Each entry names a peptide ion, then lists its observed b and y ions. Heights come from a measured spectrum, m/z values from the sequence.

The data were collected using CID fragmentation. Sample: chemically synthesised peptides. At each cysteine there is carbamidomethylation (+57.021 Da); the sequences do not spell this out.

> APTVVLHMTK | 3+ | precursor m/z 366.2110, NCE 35
169.097	20	b2
258.634	3	y4 2+
379.201	3	y3
414.244	15	y7 2+
464.768	100	y8 2+
513.294	49	y9 2+
516.260	5	y4
629.344	3	y5
728.412	7	y6

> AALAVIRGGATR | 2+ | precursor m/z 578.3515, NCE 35
175.119	18	y1
256.166	46	b3
276.167	5	y2
309.178	5	y6 2+
327.203	52	b4
347.204	4	y3
365.720	6	y7 2+
404.225	11	y4
405.253	2	b9 2+
415.254	9	y8 2+
426.271	32	b5
450.772	11	y9 2+
461.247	100	y5
491.296	1	b11 2+
507.314	14	y10 2+
539.355	13	b6
542.833	6	y11 2+
617.348	5	y6
695.456	42	b7
730.432	6	y7
752.478	4	b8
809.499	8	b9
829.500	5	y8
880.536	18	b10
900.537	5	y9
981.584	53	b11

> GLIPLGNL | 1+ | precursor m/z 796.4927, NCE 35
494.334	2	b5
513.303	100	y5
551.355	4	b6
626.387	6	y6
665.398	6	b7

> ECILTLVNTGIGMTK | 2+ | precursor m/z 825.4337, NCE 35
248.160	3	y2
290.081	6	b2
379.201	9	y3
403.165	13	b3
436.222	34	y4
516.249	12	b4
517.289	3	y10 2+
549.307	10	y5
606.328	34	y6
617.296	9	b5
624.355	2	y12 2+
680.897	1	y13 2+
707.376	26	y7
730.380	23	b6
760.912	1	y14 2+
821.419	1	y8
829.449	2	b7
920.487	100	y9
943.492	8	b8
1033.571	49	y10
1044.539	10	b9
1101.561	3	b10
1134.619	58	y11
1214.645	14	b11
1247.703	24	y12
1271.666	7	b12
1360.787	8	y13
1402.707	6	b13
1503.755	4	b14

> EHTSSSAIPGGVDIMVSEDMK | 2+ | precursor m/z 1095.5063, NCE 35
609.255	3	y5
700.290	6	b7
708.323	2	y6
813.374	42	b8
839.364	3	y7
952.448	4	y8
1030.985	1	y20 2+
1067.475	3	y9
1223.565	2	y11
1238.565	1	b13
1280.586	2	y12
1351.649	2	b14
1377.639	100	y13
1482.689	1	b15
1490.723	7	y14
1561.760	2	y15
1581.758	3	b16
1648.792	2	y16
1735.824	1	y17
1822.856	2	y18
1912.859	2	b19
1923.904	2	y19

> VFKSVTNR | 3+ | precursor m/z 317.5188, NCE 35
175.119	3	y1
195.608	3	y3 2+
247.144	7	b2
281.173	5	b5 2+
289.162	7	y2
352.706	43	y6 2+
390.210	15	y3
426.240	100	y7 2+
576.310	7	y5

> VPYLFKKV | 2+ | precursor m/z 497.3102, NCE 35
197.128	4	b2
246.181	4	y2
261.176	2	y4 2+
360.192	2	b3
374.276	4	y3
399.250	13	y6 2+
438.771	25	b7 2+
447.776	100	y7 2+
473.276	2	b4
521.345	6	y4
620.344	2	b5
634.429	6	y5
748.439	5	b6
797.492	12	y6
876.534	2	b7
894.545	6	y7

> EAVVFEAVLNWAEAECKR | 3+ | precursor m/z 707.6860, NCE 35
300.155	1	b3
582.267	6	y9 2+
638.809	9	y10 2+
688.343	9	y11 2+
723.862	19	y12 2+
746.372	1	b7
788.383	39	y13 2+
861.917	100	y14 2+
863.404	27	y7
911.451	24	y15 2+
960.985	8	y16 2+

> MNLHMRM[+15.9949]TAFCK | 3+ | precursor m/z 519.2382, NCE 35
246.091	22	b2
248.620	2	b4 2+
307.143	4	y2
359.175	8	b3
392.191	6	b6 2+
454.212	12	y3
465.709	25	b7 2+
496.234	14	b4
525.249	4	y4
530.740	22	y8 2+
551.751	6	b9 2+
599.270	96	y9 2+
625.286	12	b10 2+
626.297	27	y5
627.274	24	b5
655.812	100	y10 2+
705.301	16	b11 2+
712.833	88	y11 2+
773.332	4	y6

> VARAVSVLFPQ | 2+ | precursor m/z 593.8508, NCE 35
244.129	51	y2
391.198	21	y3
472.290	2	b9 2+
497.319	5	b5
504.282	6	y4
520.816	6	b10 2+
584.352	2	b6
683.420	11	b7
690.382	4	y6
796.504	27	b8
943.572	100	b9

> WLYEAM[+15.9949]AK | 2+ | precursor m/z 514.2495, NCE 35
218.150	1	y2
283.136	3	y5 2+
300.171	27	b2
365.185	3	y3
436.222	7	y4
463.234	5	b3
565.265	12	y5
592.277	2	b4
728.328	100	y6
841.412	4	y7

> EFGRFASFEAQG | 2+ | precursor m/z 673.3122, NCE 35
204.098	3	y2
275.135	6	y3
277.118	4	b2
398.193	2	b7 2+
404.178	7	y4
490.241	6	b4
506.746	3	y9 2+
535.257	2	y10 2+
536.248	20	b9 2+
551.246	18	y5
571.767	25	b10 2+
608.791	29	y11 2+
635.796	100	b11 2+
637.309	16	b5
638.278	21	y6
708.346	21	b6
709.315	12	y7
795.378	15	b7
856.384	5	y8
942.447	26	b8
1069.506	6	y10
1071.489	23	b9
1142.526	26	b10

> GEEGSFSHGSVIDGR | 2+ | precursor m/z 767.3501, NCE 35
232.140	34	y2
316.114	3	b3
347.167	11	y3
373.135	1	b4
420.720	7	y8 2+
460.251	17	y4
464.236	3	y9 2+
537.728	8	b11 2+
559.320	13	y5
581.286	11	y11 2+
607.236	3	b6
609.797	44	y12 2+
646.352	20	y6
674.318	57	y13 2+
694.268	3	b7
703.373	100	y7
738.839	5	y14 2+
831.327	33	b8
840.432	63	y8
888.348	12	b9
927.464	69	y9
975.380	10	b10
1074.533	40	y10
1161.565	5	y11
1187.533	20	b12
1218.586	7	y12
1302.560	90	b13
1347.629	2	y13
1359.581	3	b14